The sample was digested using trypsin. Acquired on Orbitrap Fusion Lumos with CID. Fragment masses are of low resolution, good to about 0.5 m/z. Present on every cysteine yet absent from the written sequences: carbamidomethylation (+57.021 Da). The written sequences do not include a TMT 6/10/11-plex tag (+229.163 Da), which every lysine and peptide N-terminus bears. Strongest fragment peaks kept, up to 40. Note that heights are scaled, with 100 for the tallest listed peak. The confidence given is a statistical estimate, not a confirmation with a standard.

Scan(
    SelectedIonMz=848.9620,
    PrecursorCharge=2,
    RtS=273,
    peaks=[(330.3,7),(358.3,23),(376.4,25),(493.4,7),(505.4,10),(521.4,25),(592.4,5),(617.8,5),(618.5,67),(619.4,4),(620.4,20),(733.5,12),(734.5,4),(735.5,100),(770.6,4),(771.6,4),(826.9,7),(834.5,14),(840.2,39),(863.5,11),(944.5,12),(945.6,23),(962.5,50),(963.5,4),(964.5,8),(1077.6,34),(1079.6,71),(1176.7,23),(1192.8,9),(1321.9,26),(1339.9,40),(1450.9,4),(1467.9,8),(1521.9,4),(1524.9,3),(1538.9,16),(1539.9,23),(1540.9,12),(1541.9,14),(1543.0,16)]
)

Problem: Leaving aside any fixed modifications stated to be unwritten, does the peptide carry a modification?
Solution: No modification to report.

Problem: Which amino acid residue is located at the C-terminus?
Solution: The residue is lysine (K).

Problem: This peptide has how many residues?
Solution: Its length is 10 residues.

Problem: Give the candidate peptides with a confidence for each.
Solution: QYVDQTDLEK (confidence 99%)

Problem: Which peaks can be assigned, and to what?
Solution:
330.3,a1+
358.3,b1+
376.4,y1+
493.4,a2+
505.4,y2+
521.4,b2+
592.4,a3+
618.5,y3+
619.4,y3+ isotope
620.4,b3+
733.5,y4+
734.5,y4+ isotope
735.5,b4+
834.5,y5+
840.2,prec-H2O++
863.5,b5+
945.6,y6-NH3+
962.5,y6+
963.5,y6+ isotope
964.5,b6+
1077.6,y7+
1079.6,b7+
1176.7,y8+
1192.8,b8+
1339.9,y9+

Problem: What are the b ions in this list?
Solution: b1, b2, b3, b4, b5, b6, b7 and b8.

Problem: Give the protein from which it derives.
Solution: Hydroxymethylglutaryl-CoA synthase, mitochondrial (Hmgcs2, P54869), residues 66 to 75.

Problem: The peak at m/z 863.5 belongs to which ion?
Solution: You are looking at b5+ at m/z 863.5, which corresponds to the first 5 residues (QYVDQ), charge 1+.